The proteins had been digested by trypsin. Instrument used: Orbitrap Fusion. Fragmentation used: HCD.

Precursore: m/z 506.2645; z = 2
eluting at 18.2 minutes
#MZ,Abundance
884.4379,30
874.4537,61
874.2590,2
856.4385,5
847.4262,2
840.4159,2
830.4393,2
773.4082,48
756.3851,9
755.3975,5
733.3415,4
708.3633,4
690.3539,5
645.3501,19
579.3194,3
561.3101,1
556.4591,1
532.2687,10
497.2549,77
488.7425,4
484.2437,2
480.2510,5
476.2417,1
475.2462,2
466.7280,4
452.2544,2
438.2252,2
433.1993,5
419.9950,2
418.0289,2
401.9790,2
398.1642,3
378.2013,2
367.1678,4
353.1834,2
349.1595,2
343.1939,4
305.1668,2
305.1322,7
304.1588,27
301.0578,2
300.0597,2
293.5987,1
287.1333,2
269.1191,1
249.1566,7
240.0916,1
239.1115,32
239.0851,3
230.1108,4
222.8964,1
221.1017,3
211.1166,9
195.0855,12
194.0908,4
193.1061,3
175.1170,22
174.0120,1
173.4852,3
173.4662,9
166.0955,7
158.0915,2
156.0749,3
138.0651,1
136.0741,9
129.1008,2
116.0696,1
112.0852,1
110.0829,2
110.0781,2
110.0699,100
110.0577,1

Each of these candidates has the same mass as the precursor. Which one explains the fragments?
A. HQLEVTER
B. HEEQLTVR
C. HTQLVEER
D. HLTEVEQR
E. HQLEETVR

HTQLVEER, choice C. b and y ions with a match: 4 for A, 2 for B, 12 for C, 2 for D and 2 for E.

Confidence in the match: near certain, 99%
Peaks accounted for:
- 175.12: y1
- 304.16: y2
- 433.20: y3
- 532.27: y4
- 645.35: y5
- 773.41: y6
- 874.45: y7
- 239.11: b2
- 367.17: b3
- 480.25: b4
- 579.32: b5
- 708.36: b6
- 158.09: y1-NH3
- 287.13: y2-NH3
- 755.40: y6-H2O
- 756.39: y6-NH3
- 378.20: y6-H2O 2+
- 856.44: y7-H2O
- 221.10: b2-H2O
- 349.16: b3-H2O
- 561.31: b5-H2O
- 690.35: b6-H2O
- 211.12: a2
- 452.25: a4
- 497.25: p-H2O 2+
- 230.11: int. TQ
- 343.19: int. TQL
- 110.07: imm H
- 112.09: imm R-NH3